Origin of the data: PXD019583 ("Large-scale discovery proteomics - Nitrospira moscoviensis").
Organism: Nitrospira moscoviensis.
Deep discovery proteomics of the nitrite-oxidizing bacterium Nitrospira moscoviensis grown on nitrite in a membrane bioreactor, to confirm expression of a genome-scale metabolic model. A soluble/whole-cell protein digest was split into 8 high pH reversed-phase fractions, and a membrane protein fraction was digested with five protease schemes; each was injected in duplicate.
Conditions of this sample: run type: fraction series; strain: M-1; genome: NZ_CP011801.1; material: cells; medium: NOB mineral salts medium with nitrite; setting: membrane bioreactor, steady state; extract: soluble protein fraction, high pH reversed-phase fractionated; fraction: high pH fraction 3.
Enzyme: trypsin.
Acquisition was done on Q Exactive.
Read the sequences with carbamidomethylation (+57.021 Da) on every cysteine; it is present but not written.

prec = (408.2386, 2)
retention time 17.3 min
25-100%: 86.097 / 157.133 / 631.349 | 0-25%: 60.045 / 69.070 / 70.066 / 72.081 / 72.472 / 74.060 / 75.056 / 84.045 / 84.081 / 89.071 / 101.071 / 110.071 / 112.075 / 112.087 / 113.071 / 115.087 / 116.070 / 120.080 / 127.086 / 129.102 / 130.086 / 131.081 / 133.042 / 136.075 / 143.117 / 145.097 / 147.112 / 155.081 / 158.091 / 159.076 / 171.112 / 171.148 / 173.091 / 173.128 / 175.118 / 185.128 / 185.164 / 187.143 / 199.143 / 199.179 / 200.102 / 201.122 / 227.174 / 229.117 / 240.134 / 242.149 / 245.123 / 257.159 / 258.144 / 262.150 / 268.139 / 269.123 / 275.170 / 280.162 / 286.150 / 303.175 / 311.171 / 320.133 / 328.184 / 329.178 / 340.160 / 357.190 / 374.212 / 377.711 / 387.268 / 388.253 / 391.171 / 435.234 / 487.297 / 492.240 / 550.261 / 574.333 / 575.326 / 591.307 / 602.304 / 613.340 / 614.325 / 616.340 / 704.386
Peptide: AIGSLAQR
Probability correct: 99%
Modifications: none
Elemental formula: C34H62N12O11
Share of listed intensity explained: 59%
Bonds covered: 6 of 7
Protein match: D-alanine--D-alanine ligase (ddlB, A0A0K2G7W2)
Location: 245-252
Taxon: Nitrospira moscoviensis
Measured neutral mass: 814.463 Da
Order not fixed by the main ion series: A1-I2
Fragment matches:
* 60.045 = imm. S
* 84.045 = imm. Q-NH3
* 86.097 = imm. L/I
* 101.071 = imm. Q
* 112.087 = imm. R-NH3
* 143.117 = int(IG-CO)
* 157.133 = a2
* 158.091 = y1-NH3
* 171.112 = int(IG)
* 173.128 = int(SL-CO)
* 175.118 = y1
* 185.128 = b2
* 200.102 = int(AQ)
* 201.122 = int(SL)
* 240.134 = int(IGS-H2O)
* 242.149 = b3
* 258.144 = int(IGS)
* 286.150 = y2-NH3
* 303.175 = y2
* 311.171 = b4-H2O
* 329.178 = b4
* 357.190 = y3-NH3
* 374.212 = y3
* 487.297 = y4
* 574.333 = y5
* 613.340 = y6-H2O
* 614.325 = y6-NH3
* 631.349 = y6